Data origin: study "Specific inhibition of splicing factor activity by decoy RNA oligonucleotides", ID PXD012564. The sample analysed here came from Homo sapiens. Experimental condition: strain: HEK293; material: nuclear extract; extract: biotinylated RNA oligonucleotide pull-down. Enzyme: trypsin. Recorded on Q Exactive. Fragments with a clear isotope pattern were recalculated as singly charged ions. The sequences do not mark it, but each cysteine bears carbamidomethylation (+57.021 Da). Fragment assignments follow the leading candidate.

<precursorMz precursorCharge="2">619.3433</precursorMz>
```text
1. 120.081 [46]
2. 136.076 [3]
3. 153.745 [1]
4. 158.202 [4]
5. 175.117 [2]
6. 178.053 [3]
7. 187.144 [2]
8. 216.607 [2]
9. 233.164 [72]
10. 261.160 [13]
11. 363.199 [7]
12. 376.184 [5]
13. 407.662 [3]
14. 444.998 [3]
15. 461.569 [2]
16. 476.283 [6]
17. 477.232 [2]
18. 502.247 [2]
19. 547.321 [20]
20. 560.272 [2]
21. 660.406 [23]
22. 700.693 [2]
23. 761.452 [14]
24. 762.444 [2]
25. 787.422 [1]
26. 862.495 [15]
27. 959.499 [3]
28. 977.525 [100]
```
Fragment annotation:
mz,ion
175.117,y1+
363.199,y3+
476.283,y4+
547.321,y5+
660.406,y6+
761.452,y7+
862.495,y8+
977.525,y9+
261.160,b2+
376.184,b3+
477.232,b4+
560.272,b5-H2O+
233.164,a2+
120.081,Imm-F
Proposed peptide: FIDTTLAITSR, probability 99%
Modifications: none
Chemical formula: C55H92N14O18
Precursor error: +0.5 ppm
Share of listed intensity explained: 91%
Cleavages seen: 8 of 10
From protein: Mitochondrial import inner membrane translocase subunit Tim8 B (TIMM8B, Q9Y5J9)
Precursor neutral mass: 1236.672 Da